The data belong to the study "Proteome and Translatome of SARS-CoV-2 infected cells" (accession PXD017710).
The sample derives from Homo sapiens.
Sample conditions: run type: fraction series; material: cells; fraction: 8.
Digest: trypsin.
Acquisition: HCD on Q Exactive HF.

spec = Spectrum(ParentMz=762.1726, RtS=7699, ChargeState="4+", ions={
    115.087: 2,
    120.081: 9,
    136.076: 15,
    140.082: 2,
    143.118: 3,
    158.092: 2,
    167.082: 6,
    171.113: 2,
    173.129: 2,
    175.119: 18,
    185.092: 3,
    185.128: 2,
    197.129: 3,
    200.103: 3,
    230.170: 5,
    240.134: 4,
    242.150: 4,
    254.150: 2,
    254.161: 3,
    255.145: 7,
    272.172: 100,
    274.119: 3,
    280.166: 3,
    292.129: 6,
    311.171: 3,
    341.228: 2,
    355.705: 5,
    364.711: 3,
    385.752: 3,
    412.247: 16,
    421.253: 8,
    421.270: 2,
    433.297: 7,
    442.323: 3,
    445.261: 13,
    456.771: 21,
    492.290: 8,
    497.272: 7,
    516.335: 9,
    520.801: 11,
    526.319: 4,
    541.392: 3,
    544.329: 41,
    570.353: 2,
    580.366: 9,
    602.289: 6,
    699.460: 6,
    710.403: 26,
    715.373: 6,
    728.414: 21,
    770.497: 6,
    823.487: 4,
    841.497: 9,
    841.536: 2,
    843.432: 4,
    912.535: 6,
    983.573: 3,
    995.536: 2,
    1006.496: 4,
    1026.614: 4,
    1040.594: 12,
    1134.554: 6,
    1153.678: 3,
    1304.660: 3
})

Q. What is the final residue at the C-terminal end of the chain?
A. R, arginine.

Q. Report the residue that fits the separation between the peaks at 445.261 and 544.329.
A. The spacing of 99.068 matches valine (V), whose residue mass is 99.068.

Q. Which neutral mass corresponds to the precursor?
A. 3044.661 Da, obtained as 4 × (m/z − 1.00728).

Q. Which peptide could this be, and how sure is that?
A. (+229.16)-AGSVPSLAAGLLFGSLAGLGAYQLSQDPR
Conf.: 0.99

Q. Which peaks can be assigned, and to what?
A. 120.08 imm. F; 136.08 imm. Y; 143.12 int(GL-CO); 158.09 y1-NH3; 167.08 int(PS-H2O); 171.11 int(GL); 175.12 y1; 185.09 int(PS); 185.13 int(LA); 197.13 int(VP); 200.10 int(AAG); 230.17 intact tag; 242.15 int(QL); 254.16 y2-H2O; 255.15 y2-NH3; 272.17 y2; 292.13 int(YQ); 445.26 b3; 497.27 int(PSLAAG); 516.34 a4; 526.32 b4-H2O; 544.33 b4; 602.29 y5; 710.40 b6-H2O; 715.37 y6; 728.41 b6; 823.49 b7-H2O; 841.50 b7; 843.43 y7; 912.54 b8; 983.57 b9; 1006.50 y8; 1040.59 b10; 1134.55 y10; 1153.68 b11; 1304.66 y12

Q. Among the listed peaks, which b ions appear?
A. b3, b4, b6, b7, b8, b9, b10 and b11.

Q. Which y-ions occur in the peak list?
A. y1, y2, y5, y6, y7, y8, y10 and y12.